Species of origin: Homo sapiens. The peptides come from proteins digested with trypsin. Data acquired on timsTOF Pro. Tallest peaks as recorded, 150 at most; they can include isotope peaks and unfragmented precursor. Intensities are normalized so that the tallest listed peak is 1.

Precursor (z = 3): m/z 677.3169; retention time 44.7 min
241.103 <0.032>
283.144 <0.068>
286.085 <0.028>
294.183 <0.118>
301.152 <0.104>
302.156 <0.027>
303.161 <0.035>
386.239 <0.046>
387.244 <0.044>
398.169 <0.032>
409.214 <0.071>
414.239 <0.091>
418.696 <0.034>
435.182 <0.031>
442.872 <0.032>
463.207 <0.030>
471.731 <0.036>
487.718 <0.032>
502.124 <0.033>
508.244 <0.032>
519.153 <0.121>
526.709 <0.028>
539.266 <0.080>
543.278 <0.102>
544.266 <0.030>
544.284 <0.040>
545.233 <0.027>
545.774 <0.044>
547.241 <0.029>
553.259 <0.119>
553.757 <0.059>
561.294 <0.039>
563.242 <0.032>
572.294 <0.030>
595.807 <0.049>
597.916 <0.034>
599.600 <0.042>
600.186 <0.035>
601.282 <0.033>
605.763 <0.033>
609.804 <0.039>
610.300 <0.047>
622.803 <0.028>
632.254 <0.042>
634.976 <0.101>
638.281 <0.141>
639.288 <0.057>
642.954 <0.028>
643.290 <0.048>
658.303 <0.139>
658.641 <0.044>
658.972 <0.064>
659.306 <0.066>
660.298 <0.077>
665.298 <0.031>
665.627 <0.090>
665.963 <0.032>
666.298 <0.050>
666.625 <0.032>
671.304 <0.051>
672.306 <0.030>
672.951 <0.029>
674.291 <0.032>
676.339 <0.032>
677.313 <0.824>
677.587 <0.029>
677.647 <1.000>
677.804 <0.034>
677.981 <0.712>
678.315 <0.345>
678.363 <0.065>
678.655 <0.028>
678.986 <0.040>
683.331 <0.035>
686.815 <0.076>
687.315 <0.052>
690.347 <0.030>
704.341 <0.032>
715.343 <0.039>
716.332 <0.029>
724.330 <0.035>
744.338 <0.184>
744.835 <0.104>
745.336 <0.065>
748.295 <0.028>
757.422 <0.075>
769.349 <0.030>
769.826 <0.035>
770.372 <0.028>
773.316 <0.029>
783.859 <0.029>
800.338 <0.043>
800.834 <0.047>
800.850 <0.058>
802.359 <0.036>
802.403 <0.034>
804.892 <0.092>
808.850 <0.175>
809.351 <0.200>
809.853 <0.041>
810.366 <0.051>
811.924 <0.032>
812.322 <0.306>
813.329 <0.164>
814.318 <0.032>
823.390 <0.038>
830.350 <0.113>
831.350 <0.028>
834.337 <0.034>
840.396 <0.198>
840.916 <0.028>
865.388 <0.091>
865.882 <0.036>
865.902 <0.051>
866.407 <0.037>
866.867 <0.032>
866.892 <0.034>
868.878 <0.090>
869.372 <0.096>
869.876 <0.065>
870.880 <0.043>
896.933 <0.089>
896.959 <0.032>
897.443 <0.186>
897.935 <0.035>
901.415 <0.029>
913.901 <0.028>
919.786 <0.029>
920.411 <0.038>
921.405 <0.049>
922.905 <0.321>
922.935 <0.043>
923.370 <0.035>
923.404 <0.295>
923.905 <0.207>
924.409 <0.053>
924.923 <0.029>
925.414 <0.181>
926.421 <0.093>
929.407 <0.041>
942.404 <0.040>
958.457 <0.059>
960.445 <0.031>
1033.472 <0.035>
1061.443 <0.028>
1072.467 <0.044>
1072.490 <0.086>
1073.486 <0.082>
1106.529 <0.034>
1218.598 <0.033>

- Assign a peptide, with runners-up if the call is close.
  GKDIEDGDKFIC[+71.0371]NDDFK (almost certain)

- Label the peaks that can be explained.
  294.18: y2+ | 409.21: y3+ | 638.28: y5+ | 812.32: y6+ | 925.41: y7+ | 463.21: y7++ | 1072.47: y8+ | 686.82: y11++ | 744.34: y12++ | 808.85: y13++ | 865.39: y14++ | 922.91: y15++ | 301.15: b3+ | 414.24: b4+ | 543.28: b5+ | 658.30: b6+ | 830.35: b8+ | 958.46: b9+ | 553.26: b10++ | 1218.60: b11+ | 609.80: b11++ | 868.88: b15++ | 942.40: b16++ | 800.34: y13-NH3++ | 913.90: y15-H2O++ | 283.14: b3-H2O+ | 544.27: b10-H2O++ | 601.28: b11-NH3++ | 802.36: b14-H2O++ | 386.24: a4+ | 671.30: precursor-H2O+++ | 677.31: precursor+++ | 519.15: int(C[+71.0371]NDD) | 302.16: b3+ isotope | 544.28: b5+ isotope | 553.76: b10++ isotope | 610.30: b11++ isotope | 639.29: y5+ isotope | 659.31: b6+ isotope | 677.65: precursor+++ isotope | 677.98: precursor+++ 2nd isotope | 678.32: precursor+++ 3rd isotope | 687.32: y11++ isotope | 744.84: y12++ isotope | 745.34: y12++ 2nd isotope | 800.83: y13-NH3++ isotope | 809.35: y13++ isotope | 809.85: y13++ 2nd isotope | 813.33: y6+ isotope | 831.35: b8+ isotope | 865.88: y14++ isotope | 869.37: b15++ isotope | 869.88: b15++ 2nd isotope | 923.40: y15++ isotope | 923.91: y15++ 2nd isotope | 924.41: y15++ 3rd isotope | 926.42: y7+ isotope

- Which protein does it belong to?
  Cullin-4B (CUL4B, Q13620), residues 799 to 815.

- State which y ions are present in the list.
  y2, y3, y5, y6, y7, y8, y11, y12, y13, y14 and y15.

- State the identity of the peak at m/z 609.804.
  The m/z 609.804 peak is b11++, meaning the first 11 residues (GKDIEDGDKFI), charge 2+.